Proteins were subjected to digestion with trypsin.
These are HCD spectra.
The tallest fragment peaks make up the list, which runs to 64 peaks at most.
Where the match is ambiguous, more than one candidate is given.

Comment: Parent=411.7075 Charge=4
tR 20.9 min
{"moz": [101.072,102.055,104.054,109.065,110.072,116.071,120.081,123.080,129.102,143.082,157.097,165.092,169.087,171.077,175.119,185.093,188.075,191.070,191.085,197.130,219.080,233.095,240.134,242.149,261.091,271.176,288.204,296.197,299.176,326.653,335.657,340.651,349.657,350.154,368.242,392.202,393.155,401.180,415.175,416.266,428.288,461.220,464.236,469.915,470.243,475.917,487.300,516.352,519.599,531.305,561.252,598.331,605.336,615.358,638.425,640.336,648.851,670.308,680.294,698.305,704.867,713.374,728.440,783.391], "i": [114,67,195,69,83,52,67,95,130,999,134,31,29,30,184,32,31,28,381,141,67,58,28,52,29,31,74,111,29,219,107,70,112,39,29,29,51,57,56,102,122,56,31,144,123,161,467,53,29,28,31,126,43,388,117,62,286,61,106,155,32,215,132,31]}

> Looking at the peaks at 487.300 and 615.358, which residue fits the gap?
Between the peaks lies a gap of 128.058, matching glutamine (Q), for which the residue mass is 128.059.

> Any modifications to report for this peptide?
No modifications to list.

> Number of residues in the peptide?
Peptide length = 14 residues.

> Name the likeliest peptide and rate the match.
#1 SMESMRGHLQAQLR | 99%

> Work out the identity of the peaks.
175.119 (y1); 288.204 (y2); 416.266 (y3); 487.300 (y4); 615.358 (y5); 728.440 (y6); 605.336 (y10²⁺); 648.851 (y11²⁺); 713.374 (y12²⁺); 475.917 (y12³⁺); 519.599 (y13³⁺); 219.080 (b2); 271.176 (y2-NH3); 598.331 (y5-NH3); 531.305 (y9-NH3²⁺); 640.336 (y11-NH3²⁺); 704.867 (y12-NH3²⁺); 191.085 (a2); 233.095 (internal ME-CO); 242.149 (internal LQ); 261.091 (internal ME); 101.072 (Imm-Q); 102.055 (Imm-E); 104.054 (Imm-M); 110.072 (Imm-H)

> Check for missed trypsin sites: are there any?
n = 1; after R6.

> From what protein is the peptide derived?
Outer dense fiber protein 2 (ODF2, Q5BJF6), residues 341 to 354.

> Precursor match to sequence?
The calculated m/z comes out at 411.7081, for an error of -1.4 ppm.